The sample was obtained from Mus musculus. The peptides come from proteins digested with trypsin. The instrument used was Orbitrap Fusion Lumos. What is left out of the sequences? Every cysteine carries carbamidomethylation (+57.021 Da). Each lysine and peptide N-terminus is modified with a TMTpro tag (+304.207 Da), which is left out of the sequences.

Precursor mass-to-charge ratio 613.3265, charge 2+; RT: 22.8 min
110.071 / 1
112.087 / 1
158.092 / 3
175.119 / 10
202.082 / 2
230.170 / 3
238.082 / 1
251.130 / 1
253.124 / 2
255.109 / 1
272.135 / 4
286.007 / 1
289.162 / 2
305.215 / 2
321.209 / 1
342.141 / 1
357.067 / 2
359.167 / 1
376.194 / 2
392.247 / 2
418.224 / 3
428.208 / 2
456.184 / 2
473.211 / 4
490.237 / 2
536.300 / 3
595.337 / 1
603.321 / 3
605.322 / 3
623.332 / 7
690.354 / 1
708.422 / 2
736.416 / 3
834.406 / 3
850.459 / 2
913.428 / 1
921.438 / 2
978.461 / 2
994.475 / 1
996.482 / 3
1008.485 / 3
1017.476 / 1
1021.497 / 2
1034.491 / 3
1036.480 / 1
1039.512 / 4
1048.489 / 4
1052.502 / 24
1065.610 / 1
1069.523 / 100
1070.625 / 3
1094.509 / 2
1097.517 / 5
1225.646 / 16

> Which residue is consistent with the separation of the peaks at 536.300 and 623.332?
A gap of 87.032 fits serine (S), residue mass 87.032.

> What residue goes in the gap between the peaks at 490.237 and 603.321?
With a residue mass of 113.084, leucine or isoleucine (L/I) matches the gap of 113.084.

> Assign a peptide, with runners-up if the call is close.
SGSSLNSNR
Chance of being right: 99%

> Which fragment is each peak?
- 112.087: imm R-NH3
- 158.092: y1-NH3
- 175.119: y1
- 272.135: y2-NH3
- 289.162: y2
- 305.215: whole tag
- 359.167: y3-NH3
- 376.194: y3
- 392.247: b1
- 473.211: y4-NH3
- 490.237: y4
- 536.300: b3
- 595.337: a4
- 603.321: y5
- 605.322: b4-H2O
- 623.332: b4
- 690.354: y6
- 708.422: a5
- 736.416: b5
- 834.406: y8
- 850.459: b6
- 1225.646: p

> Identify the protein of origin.
Proline-rich coiled-coil 2C (Prrc2c, S4R294), residues 2713 to 2721.

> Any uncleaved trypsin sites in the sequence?
Zero.

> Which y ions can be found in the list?
y1, y2, y3, y4, y5, y6 and y8.

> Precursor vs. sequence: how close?
Calculation gives m/z 613.3264, hence an error of +0.1 ppm.